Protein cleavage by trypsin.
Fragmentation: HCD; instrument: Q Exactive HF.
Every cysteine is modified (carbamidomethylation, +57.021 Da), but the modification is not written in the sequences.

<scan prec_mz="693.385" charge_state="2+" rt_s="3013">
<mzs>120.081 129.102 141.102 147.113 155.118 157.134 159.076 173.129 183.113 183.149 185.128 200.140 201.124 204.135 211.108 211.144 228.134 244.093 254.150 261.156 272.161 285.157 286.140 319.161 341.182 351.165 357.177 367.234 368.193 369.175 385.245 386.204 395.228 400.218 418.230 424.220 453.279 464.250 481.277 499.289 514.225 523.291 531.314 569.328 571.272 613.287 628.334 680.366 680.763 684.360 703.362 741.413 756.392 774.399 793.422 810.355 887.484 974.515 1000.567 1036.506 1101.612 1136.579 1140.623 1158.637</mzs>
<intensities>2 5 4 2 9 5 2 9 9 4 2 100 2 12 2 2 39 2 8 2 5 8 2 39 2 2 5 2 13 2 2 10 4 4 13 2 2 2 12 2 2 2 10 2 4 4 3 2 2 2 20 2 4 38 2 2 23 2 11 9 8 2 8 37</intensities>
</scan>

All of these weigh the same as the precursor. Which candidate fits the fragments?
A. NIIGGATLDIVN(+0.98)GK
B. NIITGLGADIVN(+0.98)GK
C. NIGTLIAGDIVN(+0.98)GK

Result: C, NIGTLIAGDIVN(+0.98)GK.

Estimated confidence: secure, 99%
Marked peaks: y1-18 (129.102), y1 (147.113), internal IA-28 (157.134), internal GT (159.076), internal IA (185.128), a2 (200.140), y2 (204.135), b2-17 (211.108), b2 (228.134), internal AGD (244.093), internal IGT-18 (254.150), internal IGT (272.161), b3 (285.157), internal GDI (286.140), y3 (319.161), internal IAGD (357.177), b4-18 (368.193), b4-17 (369.175), internal IGTL (385.245), b4 (386.204), y4-18 (400.218), y4 (418.230), b5-18 (481.277), b5 (499.289), y5 (531.314), y6-18 (628.334), y7 (703.362), y8-18 (756.392), y8 (774.399), y9 (887.484), y10 (1000.567), y11 (1101.612), y12-18 (1140.623), y12 (1158.637)